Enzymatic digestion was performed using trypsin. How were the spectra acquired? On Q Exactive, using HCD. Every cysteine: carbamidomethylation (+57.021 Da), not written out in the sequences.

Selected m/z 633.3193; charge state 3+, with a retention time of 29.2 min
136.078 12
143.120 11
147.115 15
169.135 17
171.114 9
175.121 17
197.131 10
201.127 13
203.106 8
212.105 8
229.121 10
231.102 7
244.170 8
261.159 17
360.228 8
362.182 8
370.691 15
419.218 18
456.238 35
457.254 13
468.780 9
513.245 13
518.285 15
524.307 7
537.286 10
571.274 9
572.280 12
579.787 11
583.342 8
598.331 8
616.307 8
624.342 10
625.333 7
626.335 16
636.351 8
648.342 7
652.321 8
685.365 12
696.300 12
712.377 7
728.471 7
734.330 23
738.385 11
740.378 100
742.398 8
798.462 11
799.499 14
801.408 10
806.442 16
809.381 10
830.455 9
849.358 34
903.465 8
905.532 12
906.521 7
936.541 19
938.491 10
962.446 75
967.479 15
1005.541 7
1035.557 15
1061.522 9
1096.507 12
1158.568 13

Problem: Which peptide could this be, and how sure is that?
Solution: DRGPSLNPVLDYDHGSR
ID confidence: confident
Not ruled out: n/a

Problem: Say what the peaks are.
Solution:
m/z 136.078: Imm-Y
m/z 169.135: int PV-CO
m/z 175.121: y1
m/z 197.131: int PV
m/z 201.127: int SL
m/z 212.105: int NP
m/z 229.121: int LD
m/z 362.182: b7-NH3^2+
m/z 370.691: b7^2+
m/z 419.218: b8^2+
m/z 456.238: y4
m/z 513.245: b5
m/z 571.274: y10-NH3^2+
m/z 579.787: y10^2+
m/z 626.335: b6
m/z 734.330: y6
m/z 740.378: b7
m/z 849.358: y7
m/z 962.446: y8
m/z 1061.522: y9
m/z 1158.568: y10

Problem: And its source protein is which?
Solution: Matrin-3 (MATR3, P43243), residues 191 to 207.

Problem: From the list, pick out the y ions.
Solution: y1, y4, y6, y7, y8, y9 and y10.

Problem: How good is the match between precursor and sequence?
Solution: theoretical_mz=633.3099; error=+14.9 ppm.